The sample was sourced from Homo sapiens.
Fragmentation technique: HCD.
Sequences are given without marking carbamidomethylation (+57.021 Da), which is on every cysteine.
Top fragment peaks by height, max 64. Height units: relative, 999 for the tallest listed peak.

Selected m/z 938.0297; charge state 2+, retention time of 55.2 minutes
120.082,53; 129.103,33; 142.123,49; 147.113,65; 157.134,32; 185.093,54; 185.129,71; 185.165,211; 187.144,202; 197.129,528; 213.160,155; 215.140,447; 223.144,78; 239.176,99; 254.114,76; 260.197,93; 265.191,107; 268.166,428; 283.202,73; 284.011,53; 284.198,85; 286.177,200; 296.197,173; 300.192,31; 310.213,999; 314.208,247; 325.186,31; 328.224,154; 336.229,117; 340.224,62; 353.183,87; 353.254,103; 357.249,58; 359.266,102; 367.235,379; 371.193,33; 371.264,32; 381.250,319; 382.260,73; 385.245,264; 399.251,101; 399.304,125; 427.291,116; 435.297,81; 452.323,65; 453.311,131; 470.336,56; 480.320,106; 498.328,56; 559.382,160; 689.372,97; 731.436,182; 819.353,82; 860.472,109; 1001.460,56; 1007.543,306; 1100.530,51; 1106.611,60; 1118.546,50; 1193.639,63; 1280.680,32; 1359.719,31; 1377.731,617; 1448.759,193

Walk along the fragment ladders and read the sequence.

The precursor appears at m/z 938.0297 with charge 2+; its neutral mass is 1874.045 Da.

y series, C-terminal residue first, counted from water plus a proton (19.018):
y1 147.113: +128.095 = K
y2 260.197: +113.084 = L/I
y3 359.266: +99.069 = V
y5 559.382: +200.116 = a gap that could be L/I + S, or T + V
y7 731.436: +172.054 = a gap that could be D + G
y8 860.472: +129.036 = E
y9 1007.543: +147.071 = F
y10 1106.611: +99.068 = V
y11 1193.639: +87.028 = S
y12 1280.680: +87.041 = S
y13 1377.731: +97.051 = P
y14 1448.759: +71.028 = A
Subtract the last y ion from the whole peptide (MH+): 426.29 = an open gap

With a proton (1.007) as the starting point, the b ladder from the N-terminus reads:
b2 215.140: +214.133 = a gap that could be L/I + T
b3 328.224: +113.084 = L/I
b4 427.291: +99.067 = V
b5 498.328: +71.037 = A

Together the steps give [gap 214.133]LVAPSSVFE[gap 172.054][gap 200.116]VLK, with each open stretch written as its mass. Leu and Ile weigh the same, so both are written L.

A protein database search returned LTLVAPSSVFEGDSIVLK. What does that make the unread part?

214.133 = LT (calculated 214.132)
172.054 = GD (calculated 172.048)
200.116 = SI (calculated 200.116)
The whole peptide comes to 1874.040 Da, against 1874.045 measured.

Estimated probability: 99%
Assigned peaks: 147.113 (y1+); 260.197 (y2+); 359.266 (y3+); 559.382 (y5+); 731.436 (y7+); 860.472 (y8+); 1007.543 (y9+); 1106.611 (y10+); 1193.639 (y11+); 1280.680 (y12+); 1377.731 (y13+); 689.372 (y13++); 1448.759 (y14+); 215.140 (b2+); 328.224 (b3+); 427.291 (b4+); 498.328 (b5+); 129.103 (y1-H2O+); 1359.719 (y13-H2O+); 197.129 (b2-H2O+); 310.213 (b3-H2O+); 480.320 (b5-H2O+); 187.144 (a2+); 470.336 (a5+); 185.093 (PS internal); 185.165 (LV-CO internal); 213.160 (LV internal); 268.166 (VAP internal); 284.198 (LVA internal); 296.197 (TLV-H2O internal); 300.192 (SIV internal); 314.208 (TLV internal); 371.193 (PSSV internal); 381.250 (LVAP internal); 385.245 (TLVA internal); 120.082 (immonium F)